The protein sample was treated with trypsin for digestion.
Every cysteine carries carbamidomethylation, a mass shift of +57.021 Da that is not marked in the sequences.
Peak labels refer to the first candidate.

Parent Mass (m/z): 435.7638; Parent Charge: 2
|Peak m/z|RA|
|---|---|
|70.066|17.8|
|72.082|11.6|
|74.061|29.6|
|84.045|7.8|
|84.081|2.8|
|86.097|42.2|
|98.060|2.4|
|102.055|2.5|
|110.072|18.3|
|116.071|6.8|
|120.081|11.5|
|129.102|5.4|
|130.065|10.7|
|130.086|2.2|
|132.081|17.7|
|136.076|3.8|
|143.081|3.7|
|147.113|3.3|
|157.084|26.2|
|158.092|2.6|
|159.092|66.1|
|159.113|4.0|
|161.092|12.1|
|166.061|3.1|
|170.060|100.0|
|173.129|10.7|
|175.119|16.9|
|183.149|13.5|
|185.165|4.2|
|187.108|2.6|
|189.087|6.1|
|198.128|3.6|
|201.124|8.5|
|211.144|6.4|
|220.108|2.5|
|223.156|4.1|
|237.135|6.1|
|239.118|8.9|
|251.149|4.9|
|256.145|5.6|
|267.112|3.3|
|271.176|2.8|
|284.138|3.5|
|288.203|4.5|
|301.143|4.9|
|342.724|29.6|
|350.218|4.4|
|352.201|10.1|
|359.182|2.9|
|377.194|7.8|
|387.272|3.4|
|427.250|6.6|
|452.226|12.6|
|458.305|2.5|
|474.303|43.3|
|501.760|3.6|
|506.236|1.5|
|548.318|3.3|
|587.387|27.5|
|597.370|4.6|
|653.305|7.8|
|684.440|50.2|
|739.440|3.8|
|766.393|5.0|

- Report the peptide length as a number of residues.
  It contains 7 residues.

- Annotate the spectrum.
  159.092 is imm(W) | 684.440 is y6 | 474.303 is y4 | 86.097 is imm(L/I) | 342.724 is y6^2 | 587.387 is y5 | 70.066 is imm(P) | 175.119 is y1 | 183.149 is PL-28 internal | 72.082 is imm(V) | 173.129 is LS-28 internal | 201.124 is LS internal | 427.250 is p-17^2 | 211.144 is PL internal | 256.145 is a2 | 288.203 is y2 | 159.113 is SV-28 internal | 284.138 is b2 | 387.272 is y3 | 271.176 is y2-17 | 158.092 is y1-17 | 187.108 is SV internal

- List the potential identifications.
  WPLSVLR, high, 99%

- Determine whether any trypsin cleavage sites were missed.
  No site was missed.